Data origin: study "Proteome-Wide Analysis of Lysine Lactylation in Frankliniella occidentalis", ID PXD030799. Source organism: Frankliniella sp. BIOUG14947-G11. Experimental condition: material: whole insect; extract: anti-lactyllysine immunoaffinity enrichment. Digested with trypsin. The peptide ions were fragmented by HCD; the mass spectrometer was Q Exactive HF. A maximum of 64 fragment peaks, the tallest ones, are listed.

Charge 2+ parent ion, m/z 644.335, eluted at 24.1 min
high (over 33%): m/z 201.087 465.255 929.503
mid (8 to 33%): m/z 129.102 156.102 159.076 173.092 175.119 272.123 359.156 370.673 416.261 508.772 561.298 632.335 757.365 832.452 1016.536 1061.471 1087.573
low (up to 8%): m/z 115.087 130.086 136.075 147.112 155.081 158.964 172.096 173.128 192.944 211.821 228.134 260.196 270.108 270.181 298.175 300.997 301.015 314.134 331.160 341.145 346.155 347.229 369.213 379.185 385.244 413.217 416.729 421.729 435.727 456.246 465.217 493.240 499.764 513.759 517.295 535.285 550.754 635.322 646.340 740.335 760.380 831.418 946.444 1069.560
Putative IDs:
1) AEASPK(+72.02)AGSLER - fairly high
Theoretical neutral mass: 1286.6466 Da
Share of listed intensity explained: 68%
Cleavages seen: 7 of 11
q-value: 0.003
Annotated peaks:
175.119 y1
561.298 y5
632.335 y6
832.452 y7
416.729 y7++
929.503 y8
465.255 y8++
1016.536 y9
508.772 y9++
1087.573 y10
201.087 b2
272.123 b3
359.156 b4
456.246 y8-H2O++
499.764 y9-H2O++
1069.560 y10-H2O
535.285 y10-H2O++
341.145 b4-H2O
173.092 a2
331.160 a4
635.322 precursor-H2O++
159.076 internal AS
270.181 internal PK(+72.02)-CO
298.175 internal PK(+72.02)
369.213 internal PK(+72.02)A